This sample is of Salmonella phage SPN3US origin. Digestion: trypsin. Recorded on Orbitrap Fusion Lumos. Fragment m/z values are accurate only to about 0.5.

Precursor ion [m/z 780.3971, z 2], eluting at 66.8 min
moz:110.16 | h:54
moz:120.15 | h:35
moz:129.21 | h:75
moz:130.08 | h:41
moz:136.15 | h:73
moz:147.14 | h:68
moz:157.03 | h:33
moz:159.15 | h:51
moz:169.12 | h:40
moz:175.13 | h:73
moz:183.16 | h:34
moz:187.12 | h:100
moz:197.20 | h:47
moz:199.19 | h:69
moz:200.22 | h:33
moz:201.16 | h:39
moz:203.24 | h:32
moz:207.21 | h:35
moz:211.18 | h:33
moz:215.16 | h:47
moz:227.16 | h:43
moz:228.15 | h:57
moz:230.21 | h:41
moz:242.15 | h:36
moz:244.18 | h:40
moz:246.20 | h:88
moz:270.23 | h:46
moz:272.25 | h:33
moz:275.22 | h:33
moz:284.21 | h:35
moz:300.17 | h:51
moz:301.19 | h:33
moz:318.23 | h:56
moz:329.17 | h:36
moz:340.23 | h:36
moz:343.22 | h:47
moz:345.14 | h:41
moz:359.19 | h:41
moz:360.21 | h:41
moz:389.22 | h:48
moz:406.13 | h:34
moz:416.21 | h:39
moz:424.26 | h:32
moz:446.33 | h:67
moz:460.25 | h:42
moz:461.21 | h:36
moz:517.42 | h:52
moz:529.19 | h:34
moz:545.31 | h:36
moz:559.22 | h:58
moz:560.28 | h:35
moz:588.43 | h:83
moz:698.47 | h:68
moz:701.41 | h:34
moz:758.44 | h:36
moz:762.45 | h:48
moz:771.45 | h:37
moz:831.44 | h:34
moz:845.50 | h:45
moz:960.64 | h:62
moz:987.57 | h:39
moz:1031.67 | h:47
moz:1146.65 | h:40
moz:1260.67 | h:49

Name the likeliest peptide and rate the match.
- DAINDADSGIAASIVK - 0.99

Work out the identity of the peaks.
[(147.14, "y1+"), (246.20, "y2+"), (359.19, "y3+"), (446.33, "y4+"), (517.42, "y5+"), (588.43, "y6+"), (701.41, "y7+"), (758.44, "y8+"), (845.50, "y9+"), (960.64, "y10+"), (1031.67, "y11+"), (1146.65, "y12+"), (1260.67, "y13+"), (187.12, "b2+"), (300.17, "b3+"), (529.19, "b5+"), (169.12, "b2-H2O+"), (159.15, "a2+"), (272.25, "a3+"), (771.45, "p-H2O++")]

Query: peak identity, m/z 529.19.
At m/z 529.19: b5+, corresponding to the first 5 residues (DAIND), charge 1+.